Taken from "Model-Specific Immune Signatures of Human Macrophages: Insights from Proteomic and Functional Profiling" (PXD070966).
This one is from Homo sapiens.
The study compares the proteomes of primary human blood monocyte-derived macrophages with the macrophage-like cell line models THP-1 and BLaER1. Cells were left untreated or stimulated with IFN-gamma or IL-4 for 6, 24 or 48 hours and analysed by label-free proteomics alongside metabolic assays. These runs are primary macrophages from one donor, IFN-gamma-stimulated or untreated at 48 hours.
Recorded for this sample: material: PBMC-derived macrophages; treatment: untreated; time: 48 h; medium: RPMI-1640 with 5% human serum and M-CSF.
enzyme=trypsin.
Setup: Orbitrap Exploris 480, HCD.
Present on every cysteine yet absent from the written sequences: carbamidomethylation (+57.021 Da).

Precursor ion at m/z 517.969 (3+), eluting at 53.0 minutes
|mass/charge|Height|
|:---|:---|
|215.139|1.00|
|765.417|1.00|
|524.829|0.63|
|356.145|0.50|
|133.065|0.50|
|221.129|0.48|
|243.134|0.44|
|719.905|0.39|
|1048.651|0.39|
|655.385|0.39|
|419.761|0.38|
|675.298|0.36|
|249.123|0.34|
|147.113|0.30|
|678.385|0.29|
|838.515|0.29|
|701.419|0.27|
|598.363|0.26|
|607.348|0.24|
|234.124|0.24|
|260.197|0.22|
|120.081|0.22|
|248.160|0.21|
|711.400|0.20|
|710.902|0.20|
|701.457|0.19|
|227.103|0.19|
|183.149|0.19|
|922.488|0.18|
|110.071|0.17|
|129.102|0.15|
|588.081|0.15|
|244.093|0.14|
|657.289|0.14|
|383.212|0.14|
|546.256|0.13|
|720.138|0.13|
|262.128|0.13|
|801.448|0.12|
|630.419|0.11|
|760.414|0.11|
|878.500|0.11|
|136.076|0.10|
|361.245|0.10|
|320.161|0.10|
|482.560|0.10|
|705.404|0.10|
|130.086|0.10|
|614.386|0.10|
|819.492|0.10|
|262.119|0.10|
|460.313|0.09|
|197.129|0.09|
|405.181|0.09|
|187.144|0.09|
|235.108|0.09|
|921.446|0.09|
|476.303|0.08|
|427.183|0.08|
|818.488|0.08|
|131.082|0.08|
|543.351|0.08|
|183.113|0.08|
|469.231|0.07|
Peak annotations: y1 (147.113), y2 (260.197), y6 (630.419), y7 (701.457), y8 (838.515), y8^2 (419.761), y9^2 (476.303), y10 (1048.651), y10^2 (524.829), y11^2 (598.363), y12^2 (655.385), y13^2 (719.905), b2 (243.134), y1-18 (129.102), y1-17 (130.086), y13-18^2 (710.902), y13-17^2 (711.400), a2 (215.139), NF-28 internal (234.124), EN internal (244.093), NF internal (262.119), H immonium (110.071), F immonium (120.081)
Candidate: LENFPIHAITGVLK (99%)
Modifications: none
Chemical formula: C73H118N18O19
Matched intensity: 46%
Backbone bonds with an ion: 10 of 13
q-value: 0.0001
Protein: Unconventional myosin-IXb (MYO9B, Q13459)
Organism: Homo sapiens
Order not shown by the fragments: I9-V12
Another precursor seems to contribute: TFAPEEISAM[Oxidation]VLTK [z=3] - y2 (248.160), b2 (249.123), b3 (320.161), y3 (361.245), y4 (460.313), b5 (546.256), y5 (607.348), b6 (675.298), y6 (678.385), y7 (765.417), y8 (878.500)